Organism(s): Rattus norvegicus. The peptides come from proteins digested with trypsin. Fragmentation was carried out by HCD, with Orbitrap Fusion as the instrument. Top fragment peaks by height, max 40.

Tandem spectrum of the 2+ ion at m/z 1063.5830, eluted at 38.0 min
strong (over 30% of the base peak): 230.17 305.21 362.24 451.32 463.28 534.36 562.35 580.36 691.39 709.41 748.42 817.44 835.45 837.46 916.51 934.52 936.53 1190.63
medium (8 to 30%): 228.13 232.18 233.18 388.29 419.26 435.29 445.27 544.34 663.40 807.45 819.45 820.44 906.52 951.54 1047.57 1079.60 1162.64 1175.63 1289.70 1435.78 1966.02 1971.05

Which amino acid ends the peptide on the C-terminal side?
Lysine, written K.

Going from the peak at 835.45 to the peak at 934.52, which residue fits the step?
The two peaks differ by 99.07; this matches valine (V), residue mass 99.07.

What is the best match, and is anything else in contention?
(tmtpro)-GTVEGSVQQVQEEK(tmtpro)
P(correct): 99%

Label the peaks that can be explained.
228.13 (VQ internal); 305.21 (tag ion); 362.24 (b1); 435.29 (a2); 445.27 (b2-18); 451.32 (y1); 463.28 (b2); 534.36 (a3); 544.34 (b3-18); 562.35 (b3); 580.36 (y2); 663.40 (a4); 691.39 (b4); 709.41 (y3); 748.42 (b5); 807.45 (a6); 817.44 (b6-18); 819.45 (y4-18); 820.44 (y4-17); 835.45 (b6); 837.46 (y4); 906.52 (a7); 916.51 (b7-18); 934.52 (b7); 936.53 (y5); 1047.57 (y6-17); 1162.64 (a9); 1175.63 (y7-17); 1190.63 (b9); 1289.70 (b10); 1435.78 (y10)

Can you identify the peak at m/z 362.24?
mz=362.24; ion=b1; description=the first residue (G), charge 1+

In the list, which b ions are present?
b1, b2, b3, b4, b5, b6, b7, b9 and b10.